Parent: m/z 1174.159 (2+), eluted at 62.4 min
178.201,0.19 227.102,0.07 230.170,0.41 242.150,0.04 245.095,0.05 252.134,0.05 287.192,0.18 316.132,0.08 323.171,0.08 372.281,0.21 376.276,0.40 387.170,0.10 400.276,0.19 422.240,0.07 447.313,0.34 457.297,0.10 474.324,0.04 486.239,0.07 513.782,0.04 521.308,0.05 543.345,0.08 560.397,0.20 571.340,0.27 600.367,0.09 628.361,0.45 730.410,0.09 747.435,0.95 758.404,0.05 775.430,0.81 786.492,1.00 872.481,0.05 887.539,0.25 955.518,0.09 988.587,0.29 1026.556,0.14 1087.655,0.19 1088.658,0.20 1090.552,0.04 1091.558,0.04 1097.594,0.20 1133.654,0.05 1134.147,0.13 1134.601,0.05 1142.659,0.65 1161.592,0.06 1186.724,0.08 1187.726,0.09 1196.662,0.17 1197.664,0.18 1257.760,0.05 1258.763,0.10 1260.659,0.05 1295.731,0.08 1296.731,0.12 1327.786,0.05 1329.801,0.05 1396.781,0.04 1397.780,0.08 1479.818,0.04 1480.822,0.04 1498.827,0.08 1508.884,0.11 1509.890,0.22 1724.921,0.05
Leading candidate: [+229.1629]-GIGNGFPM[+15.9949]AAVVTTPEIAK[+229.1629]
Certainty: 0.99
Other candidates: n/a
PTMs: a TMT 6/10/11-plex tag on the N-terminus, oxidation on M8 and a TMT 6/10/11-plex tag on K19 | Formula: C100[13C]8H177N23[15N]2O30S | Monoisotopic mass: 2346.3023 Da | Cleavages seen: 16 of 18 | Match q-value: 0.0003 | Protein: Alanine--glyoxylate aminotransferase 2, mitochondrial (Agxt2, Q3UEG6) | Protein positions: 350-368 | Observed mass: 2346.303 Da
Marked peaks:
376.276 → y_1
447.313 → y_2
560.397 → y_3
786.492 → y_5
887.539 → y_6
988.587 → y_7
1087.655 → y_8
1186.724 → y_9
1257.760 → y_10
287.192 → b_1
400.276 → b_2
457.297 → b_3
571.340 → b_4
628.361 → b_5
775.430 → b_6
872.481 → b_7
1090.552 → b_9
1161.592 → b_10
1260.659 → b_11
1508.884 → y_13-CH4SO
758.404 → b_6-NH3
955.518 → b_8-CH4SO
1026.556 → b_9-CH4SO
1097.594 → b_10-CH4SO
1196.662 → b_11-CH4SO
1295.731 → b_12-CH4SO
1396.781 → b_13-CH4SO
372.281 → a_2
543.345 → a_4
600.367 → a_5
747.435 → a_6
227.102 → internal PE
242.150 → internal AAV
245.095 → internal PM[+15.9949]
316.132 → internal PM[+15.9949]A
387.170 → internal PM[+15.9949]AA
486.239 → internal PM[+15.9949]AAV
230.170 → cleaved tag
1088.658 → y_8+i
1091.558 → b_9+i
1187.726 → y_9+i
1197.664 → b_11-CH4SO+i
1296.731 → b_12-CH4SO+i

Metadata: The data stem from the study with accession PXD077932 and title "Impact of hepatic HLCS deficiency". Derived from Mus musculus. Recorded for this sample: run type: fraction series; material: liver; genotype: Hlcs floxed; time: 24 h fasted; tmt mix: eGFP-injected control and iCre-injected Hlcs liver knockout; fraction: 8. Digested with trypsin. Peptides were fragmented with HCD and the spectra were recorded on Orbitrap Fusion Lumos.